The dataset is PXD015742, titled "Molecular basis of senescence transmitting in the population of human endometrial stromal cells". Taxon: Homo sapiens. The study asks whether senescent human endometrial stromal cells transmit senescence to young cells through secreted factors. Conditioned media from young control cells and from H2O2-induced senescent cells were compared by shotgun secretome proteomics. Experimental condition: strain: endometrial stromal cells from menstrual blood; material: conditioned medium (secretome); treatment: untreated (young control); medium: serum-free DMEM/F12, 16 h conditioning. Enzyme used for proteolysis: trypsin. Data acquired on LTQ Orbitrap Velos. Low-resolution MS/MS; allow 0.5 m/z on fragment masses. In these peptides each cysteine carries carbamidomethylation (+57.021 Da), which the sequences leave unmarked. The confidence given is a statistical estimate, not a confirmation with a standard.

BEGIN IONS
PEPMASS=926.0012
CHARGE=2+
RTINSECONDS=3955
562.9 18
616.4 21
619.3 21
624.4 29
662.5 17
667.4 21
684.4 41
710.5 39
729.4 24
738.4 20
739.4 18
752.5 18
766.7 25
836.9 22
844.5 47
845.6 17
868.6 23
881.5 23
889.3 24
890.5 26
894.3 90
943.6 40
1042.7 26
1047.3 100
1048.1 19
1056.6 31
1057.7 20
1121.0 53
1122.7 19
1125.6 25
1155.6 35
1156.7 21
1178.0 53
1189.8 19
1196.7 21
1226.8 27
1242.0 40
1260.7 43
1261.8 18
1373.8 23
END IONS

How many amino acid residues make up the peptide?
Number of residues: 16.

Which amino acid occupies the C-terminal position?
Lysine, written K.

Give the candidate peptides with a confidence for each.
DKSFLAM[Oxidation]VVDIVQELK
Certainty: confident

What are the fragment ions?
616.4 y(5), 729.4 y(6), 844.5 y(7), 943.6 y(8), 1042.7 y(9), 1260.7 y(11), 1373.8 y(12), 868.6 y(15)²⁺, 662.5 b(6), 1122.7 b(10), 890.5 b(8)-H2O, 845.6 y(7) M+1, 1261.8 y(11) M+1

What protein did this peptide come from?
Pyridoxal kinase (PDXK, O00764), residues 87 to 102.

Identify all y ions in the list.
y5, y6, y7, y8, y9, y11, y12 and y15.

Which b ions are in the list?
b6 and b10.

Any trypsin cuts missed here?
1; cleavage was missed after K2.